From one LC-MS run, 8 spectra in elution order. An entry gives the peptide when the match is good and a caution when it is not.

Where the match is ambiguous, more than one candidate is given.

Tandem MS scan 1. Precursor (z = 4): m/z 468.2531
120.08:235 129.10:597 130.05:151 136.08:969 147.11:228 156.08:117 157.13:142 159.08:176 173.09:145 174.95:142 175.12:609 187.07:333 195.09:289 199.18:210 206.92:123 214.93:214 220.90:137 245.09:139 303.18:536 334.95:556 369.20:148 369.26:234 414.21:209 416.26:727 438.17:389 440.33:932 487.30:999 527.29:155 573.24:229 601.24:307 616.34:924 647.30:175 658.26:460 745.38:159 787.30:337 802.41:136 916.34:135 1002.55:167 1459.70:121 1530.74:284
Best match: LILAANRDESYHRPSK (probable)
Theoretical neutral mass: 1868.9857 Da; Mass error: -1.3 ppm; From protein: Transport and golgi organization 2 homolog (Tango2, A0A8I6G5G3)
Explained peaks: y1 = 147.11; y4 = 487.30; y12 = 1459.70; y13 = 1530.74; y1-H2O = 129.10; a2 = 199.18; Imm-Y = 136.08

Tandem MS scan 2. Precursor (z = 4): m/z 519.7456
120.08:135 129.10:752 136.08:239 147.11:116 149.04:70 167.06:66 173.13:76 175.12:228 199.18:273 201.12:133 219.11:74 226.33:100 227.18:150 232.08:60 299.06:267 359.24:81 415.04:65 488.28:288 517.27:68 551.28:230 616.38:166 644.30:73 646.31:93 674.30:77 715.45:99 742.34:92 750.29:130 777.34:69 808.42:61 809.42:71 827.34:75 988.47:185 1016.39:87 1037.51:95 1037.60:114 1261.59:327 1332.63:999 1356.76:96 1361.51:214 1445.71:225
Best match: MRDDTMHETEDVKEAIR (probable)
Theoretical neutral mass: 2074.9412 Da; Mass error: +5.8 ppm
Explained peaks: y1 = 175.12; y3 = 359.24; y4 = 488.28; y5 = 616.38; y6 = 715.45; b6 = 750.29; b8 = 1016.39; b11 = 1361.51
Likely also present: LLAC[+57.0215]IASRPGQC[+57.0215]GR [z=3] - b2 = 227.18; y6 = 674.30; y9 = 988.47; y11 = 1261.59; y12 = 1332.63; y13 = 1445.71

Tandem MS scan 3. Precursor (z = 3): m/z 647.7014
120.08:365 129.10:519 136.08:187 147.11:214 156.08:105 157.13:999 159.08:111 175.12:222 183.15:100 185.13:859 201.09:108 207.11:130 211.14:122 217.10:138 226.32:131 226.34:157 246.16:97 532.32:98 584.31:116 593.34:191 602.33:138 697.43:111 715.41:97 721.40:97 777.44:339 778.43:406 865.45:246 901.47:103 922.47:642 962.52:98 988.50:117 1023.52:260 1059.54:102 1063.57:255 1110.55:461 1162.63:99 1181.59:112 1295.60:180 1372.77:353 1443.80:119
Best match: AILAEAPLVTGQPGPGHGKK (probable)
Theoretical neutral mass: 1940.0843 Da; Mass error: -1.0 ppm; From protein: Phosphatidylinositol 4-phosphate 5-kinase type-1 gamma (Pip5k1c, Q5I6B8)
Explained peaks: y1 = 147.11; y8 = 777.44; y10 = 962.52; y11 = 1063.57; y12 = 1162.63; y14 = 1372.77; y15 = 1443.80; b2 = 185.13; y1-H2O = 129.10; a2 = 157.13; int(TG) = 159.08; int(PL-CO) = 183.15; int(AE) = 201.09; int(PL) = 211.14

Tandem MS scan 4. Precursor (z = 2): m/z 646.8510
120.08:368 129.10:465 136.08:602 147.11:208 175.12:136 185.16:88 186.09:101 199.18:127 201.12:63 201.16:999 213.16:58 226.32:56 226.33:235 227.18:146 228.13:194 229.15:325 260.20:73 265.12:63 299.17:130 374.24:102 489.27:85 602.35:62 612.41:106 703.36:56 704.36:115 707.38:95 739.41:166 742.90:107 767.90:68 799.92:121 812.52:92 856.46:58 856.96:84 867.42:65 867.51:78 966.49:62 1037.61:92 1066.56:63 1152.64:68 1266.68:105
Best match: GMYESLPVVAVK (favoured)
Explained peaks: y1 = 147.11; y6 = 612.41; y8 = 812.52; y1-H2O = 129.10; y2-NH3 = 229.15; Imm-Y = 136.08

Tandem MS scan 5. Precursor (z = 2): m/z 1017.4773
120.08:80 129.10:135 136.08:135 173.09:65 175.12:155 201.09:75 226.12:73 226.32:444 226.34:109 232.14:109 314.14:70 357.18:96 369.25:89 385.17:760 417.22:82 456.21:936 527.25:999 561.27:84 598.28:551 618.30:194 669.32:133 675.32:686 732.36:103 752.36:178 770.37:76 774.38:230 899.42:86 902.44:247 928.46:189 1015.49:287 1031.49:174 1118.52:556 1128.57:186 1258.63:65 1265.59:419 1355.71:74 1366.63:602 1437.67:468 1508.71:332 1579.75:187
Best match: AEEGYENLLSPSDMTHIK (probable)
Theoretical neutral mass: 2032.9412 Da; Mass error: -0.6 ppm; From protein: Alpha-2-macroglobulin receptor-associated protein (Lrpap1, Q99068)
Explained peaks: y8 = 928.46; y9 = 1015.49; y10 = 1128.57; y12 = 1355.71; b2 = 201.09; y1-H2O = 129.10; a2 = 173.09; Imm-Y = 136.08

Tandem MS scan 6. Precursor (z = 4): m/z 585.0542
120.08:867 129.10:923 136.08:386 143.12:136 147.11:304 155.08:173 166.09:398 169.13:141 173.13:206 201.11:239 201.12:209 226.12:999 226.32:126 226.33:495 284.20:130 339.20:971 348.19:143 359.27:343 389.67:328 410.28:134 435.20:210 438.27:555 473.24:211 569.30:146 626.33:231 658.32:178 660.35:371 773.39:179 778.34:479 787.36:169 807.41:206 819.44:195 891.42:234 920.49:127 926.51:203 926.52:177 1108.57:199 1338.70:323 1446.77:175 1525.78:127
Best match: SEQKKNPQAVLDVLEFYNSK (probable)
Theoretical neutral mass: 2336.2012 Da; Mass error: -5.8 ppm; From protein: Serine/threonine-protein kinase PAK 1 (Pak1, P35465)
Explained peaks: y1 = 147.11; y3 = 348.19; y5 = 658.32; y6 = 787.36; y13 = 1525.78; b4 = 473.24; b12 = 1338.70; y1-H2O = 129.10; y3-NH3++ = 166.09; int(AVL) = 284.20; Imm-F = 120.08; Imm-Y = 136.08

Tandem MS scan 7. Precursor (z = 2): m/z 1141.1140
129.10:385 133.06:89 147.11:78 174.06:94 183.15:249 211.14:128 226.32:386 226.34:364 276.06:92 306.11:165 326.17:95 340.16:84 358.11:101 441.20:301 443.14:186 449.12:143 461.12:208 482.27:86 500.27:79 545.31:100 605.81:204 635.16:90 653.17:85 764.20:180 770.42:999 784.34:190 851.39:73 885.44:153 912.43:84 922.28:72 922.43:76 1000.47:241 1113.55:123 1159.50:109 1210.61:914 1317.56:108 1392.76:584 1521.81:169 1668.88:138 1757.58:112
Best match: ELKELFEPYGAVYQINVLR (uncertain)
Explained peaks: y12 = 1392.76; y13 = 1521.81; y14 = 1668.88; b4 = 500.27; b4-H2O = 482.27

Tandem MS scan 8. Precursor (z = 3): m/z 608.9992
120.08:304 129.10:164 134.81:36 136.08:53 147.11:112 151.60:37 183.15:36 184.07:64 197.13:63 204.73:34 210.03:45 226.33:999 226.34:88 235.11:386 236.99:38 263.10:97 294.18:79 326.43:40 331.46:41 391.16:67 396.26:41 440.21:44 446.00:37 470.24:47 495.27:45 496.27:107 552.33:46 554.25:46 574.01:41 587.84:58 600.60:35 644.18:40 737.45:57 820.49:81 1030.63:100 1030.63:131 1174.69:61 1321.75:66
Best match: DFQLFGSPLGKDLLFK (secure)
Theoretical neutral mass: 1823.9822 Da; Mass error: -3.5 ppm
Explained peaks: y1 = 147.11; y2 = 294.18; y7 = 820.49; y9 = 1030.63; y11 = 1174.69; y11++ = 587.84; y12 = 1321.75; b2 = 263.10; b3 = 391.16; y1-H2O = 129.10; a2 = 235.11; int(PLGK) = 396.26; Imm-F = 120.08

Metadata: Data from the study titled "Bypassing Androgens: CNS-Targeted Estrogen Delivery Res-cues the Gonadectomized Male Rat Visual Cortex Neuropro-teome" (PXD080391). Sample origin: Rattus norvegicus. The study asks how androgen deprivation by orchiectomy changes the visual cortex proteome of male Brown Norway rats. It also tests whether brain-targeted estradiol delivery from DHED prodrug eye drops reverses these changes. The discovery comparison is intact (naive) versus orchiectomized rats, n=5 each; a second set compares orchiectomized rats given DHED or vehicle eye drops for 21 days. Sample details: strain: Brown Norway; material: visual cortex. Proteolysis was carried out with trypsin. Measurements were performed with Orbitrap Exploris 480 as the instrument.